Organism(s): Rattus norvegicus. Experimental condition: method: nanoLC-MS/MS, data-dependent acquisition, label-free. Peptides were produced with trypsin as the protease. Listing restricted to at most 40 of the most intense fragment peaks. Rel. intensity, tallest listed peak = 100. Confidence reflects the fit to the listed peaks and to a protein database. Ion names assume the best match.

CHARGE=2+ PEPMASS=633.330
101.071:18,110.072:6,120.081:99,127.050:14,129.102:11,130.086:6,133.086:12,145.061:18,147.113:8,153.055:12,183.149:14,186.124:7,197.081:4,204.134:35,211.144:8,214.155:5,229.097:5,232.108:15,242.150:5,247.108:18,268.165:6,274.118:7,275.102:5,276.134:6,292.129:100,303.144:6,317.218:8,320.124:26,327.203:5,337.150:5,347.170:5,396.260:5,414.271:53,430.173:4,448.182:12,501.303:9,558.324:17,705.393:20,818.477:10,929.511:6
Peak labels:
imm Q	101.07
imm F	120.08
y1-18	129.10
y1-17	130.09
a1	145.06
y1	147.11
int PL-28	183.15
y2-18	186.12
y2	204.13
int PL	211.14
y5-18(2+)	242.15
int PLG	268.17
int FQ	276.13
a2	292.13
y3	317.22
b2	320.12
y4-18	396.26
y4	414.27
b3-18	430.17
b3	448.18
y5	501.30
y6	558.32
y7	705.39
y8	818.48
y9-17	929.51
What it could be:
  [+57.0215]-DFQLFGSPLGK: tentative
  D[+57.0215]FQLFGSPLGK: speculative
Localization is not certain.